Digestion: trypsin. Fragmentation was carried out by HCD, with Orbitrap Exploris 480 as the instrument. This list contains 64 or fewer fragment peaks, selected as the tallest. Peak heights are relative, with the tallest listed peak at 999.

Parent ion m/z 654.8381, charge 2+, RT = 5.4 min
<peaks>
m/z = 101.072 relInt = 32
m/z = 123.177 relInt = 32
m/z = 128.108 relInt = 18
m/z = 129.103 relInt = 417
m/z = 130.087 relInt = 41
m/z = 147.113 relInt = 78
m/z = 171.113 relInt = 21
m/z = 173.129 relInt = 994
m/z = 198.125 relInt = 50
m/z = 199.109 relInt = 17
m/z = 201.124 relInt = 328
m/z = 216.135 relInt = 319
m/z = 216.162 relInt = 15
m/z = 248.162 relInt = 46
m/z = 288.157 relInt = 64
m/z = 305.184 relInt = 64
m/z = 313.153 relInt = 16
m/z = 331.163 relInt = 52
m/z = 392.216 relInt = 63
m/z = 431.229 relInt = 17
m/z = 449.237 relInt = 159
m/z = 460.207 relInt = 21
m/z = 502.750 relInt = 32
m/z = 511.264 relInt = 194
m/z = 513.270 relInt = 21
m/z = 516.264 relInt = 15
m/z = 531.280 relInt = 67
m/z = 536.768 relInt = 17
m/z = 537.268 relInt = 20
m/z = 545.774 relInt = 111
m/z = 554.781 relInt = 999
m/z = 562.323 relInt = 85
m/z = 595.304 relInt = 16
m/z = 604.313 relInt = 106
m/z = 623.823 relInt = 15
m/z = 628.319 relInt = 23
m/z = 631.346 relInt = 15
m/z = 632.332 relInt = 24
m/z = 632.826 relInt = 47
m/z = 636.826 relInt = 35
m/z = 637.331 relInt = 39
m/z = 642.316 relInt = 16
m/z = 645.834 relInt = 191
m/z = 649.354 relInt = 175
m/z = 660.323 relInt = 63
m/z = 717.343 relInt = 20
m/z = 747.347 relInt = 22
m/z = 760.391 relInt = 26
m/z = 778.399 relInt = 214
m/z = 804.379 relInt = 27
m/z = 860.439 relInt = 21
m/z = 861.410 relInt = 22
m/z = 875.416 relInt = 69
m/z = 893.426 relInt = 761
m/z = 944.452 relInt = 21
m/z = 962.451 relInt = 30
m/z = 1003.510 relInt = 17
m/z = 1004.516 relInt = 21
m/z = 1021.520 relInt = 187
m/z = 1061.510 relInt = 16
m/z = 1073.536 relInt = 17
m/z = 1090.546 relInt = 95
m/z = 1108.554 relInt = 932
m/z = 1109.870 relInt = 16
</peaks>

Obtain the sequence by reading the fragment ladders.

The neutral mass calculated from the precursor m/z 654.8381 and charge 2+ is 1307.662 Da.

y series from the C-terminal end, starting value H2O + H+ (19.018):
y1 147.113: +128.095 = K
y2 248.162: +101.049 = T
y3 305.184: +57.022 = G
y4 392.216: +87.032 = S
y5 449.237: +57.021 = G
y6 562.323: +113.086 = L/I
y7 649.354: +87.031 = S
y8 778.399: +129.045 = E
y9 893.426: +115.027 = D
y10 1021.520: +128.094 = K
y11 1108.554: +87.034 = S
The gap from the last y ion to the whole peptide (MH+) is 200.11, which corresponds to a gap that could be L/I + S, or T + V

Take a proton (1.007) as the start and read the b series from the N-terminus:
b2 201.124: +200.117 = a gap that could be L/I + S, or T + V
b3 288.157: +87.033 = S
b5 531.280: +243.123 = a gap that could be D + K, or R + S
b6 660.323: +129.043 = E
b8 860.439: +200.116 = a gap that could be L/I + S, or T + V
b(n) 1061.510: +201.071 = a gap that could be N + S
Mass difference, last b ion to MH+ minus H2O: 229.15 = a gap that could be K + T

Partial sequence: [200.117 Da]SKDESLGSGTK. I and L are not distinguished.

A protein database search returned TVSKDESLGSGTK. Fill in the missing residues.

- TV: calculated 200.116, observed 200.117
The peptide's calculated mass is 1307.657 Da.

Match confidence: 99%
Fragment ions: 129.10 y1-H2O, 130.09 y1-NH3, 147.11 y1, 171.11 int LG, 173.13 a2, 198.13 int SK-H2O, 201.12 b2, 216.14 int SK, 248.16 y2, 288.16 b3, 305.18 y3, 313.15 int SKD-H2O, 331.16 int SKD, 392.22 y4, 431.23 y5-H2O, 449.24 y5, 460.21 int SKDE, 502.75 b10++, 511.26 y10++, 513.27 b5-H2O, 531.28 b5, 545.77 y11-H2O++, 554.78 y11++, 562.32 y6, 595.30 y12-H2O++, 604.31 y12++, 631.35 y7-H2O, 632.33 y7-NH3, 642.32 b6-H2O, 645.83 prec-H2O++, 649.35 y7, 660.32 b6, 760.39 y8-H2O, 778.40 y8, 860.44 b8, 875.42 y9-H2O, 893.43 y9, 1003.51 y10-H2O, 1021.52 y10, 1061.51 b11, 1090.55 y11-H2O, 1108.55 y11